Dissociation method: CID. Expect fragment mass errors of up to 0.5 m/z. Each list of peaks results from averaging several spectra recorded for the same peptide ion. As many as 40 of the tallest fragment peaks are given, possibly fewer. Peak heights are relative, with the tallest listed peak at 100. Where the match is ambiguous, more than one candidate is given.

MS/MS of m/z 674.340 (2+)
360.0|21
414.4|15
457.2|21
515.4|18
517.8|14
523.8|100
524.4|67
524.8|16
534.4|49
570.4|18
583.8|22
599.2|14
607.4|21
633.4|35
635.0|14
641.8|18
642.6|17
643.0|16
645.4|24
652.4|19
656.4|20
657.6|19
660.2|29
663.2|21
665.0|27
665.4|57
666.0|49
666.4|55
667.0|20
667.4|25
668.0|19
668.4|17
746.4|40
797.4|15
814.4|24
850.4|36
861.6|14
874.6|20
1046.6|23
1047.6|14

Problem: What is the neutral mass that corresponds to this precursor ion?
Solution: Neutral mass = 2 × (m/z − 1.00728) = 1346.665 Da.

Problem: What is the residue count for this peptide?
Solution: 11 amino acid residues.

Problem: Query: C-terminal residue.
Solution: Lysine, symbol K.

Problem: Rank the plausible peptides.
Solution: WDGDKLVC[+57.0215]VQK (confidence 0.99)

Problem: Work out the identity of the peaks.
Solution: 523.8 = y9^2; 534.4 = y4; 633.4 = y5; 665.4 = precursor-H2O^2; 746.4 = y6; 797.4 = b7-NH3; 814.4 = b7; 874.6 = y7; 1046.6 = y9; 1047.6 = y9 13C